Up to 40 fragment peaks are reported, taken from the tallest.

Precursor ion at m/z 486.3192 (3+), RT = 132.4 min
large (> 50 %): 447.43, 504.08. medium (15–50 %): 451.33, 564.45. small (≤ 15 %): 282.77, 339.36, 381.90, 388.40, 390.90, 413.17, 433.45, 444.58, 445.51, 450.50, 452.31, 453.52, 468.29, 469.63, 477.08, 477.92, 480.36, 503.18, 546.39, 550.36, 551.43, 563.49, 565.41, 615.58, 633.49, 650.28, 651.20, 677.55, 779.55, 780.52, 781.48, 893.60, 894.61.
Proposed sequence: (tmtpro)-FLINTIK(tmtpro)
Est. probability: 50%
Other candidates: (tmtpro)-FLINTLK(tmtpro), 45%
The I/L forms fit the peaks equally well.
Fragment annotation (best match): b6++ (504.08), y1 (451.33), y2 (564.45), y2++ (282.77), b5 (893.60), b5 isotope (894.61), y4 (779.55)

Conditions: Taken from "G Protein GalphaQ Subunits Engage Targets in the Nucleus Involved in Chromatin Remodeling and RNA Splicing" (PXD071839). Source species: Homo sapiens. The proteins had been digested by trypsin. Acquisition: CID on Orbitrap Fusion. Fragment masses are of low resolution, good to about 0.5 m/z.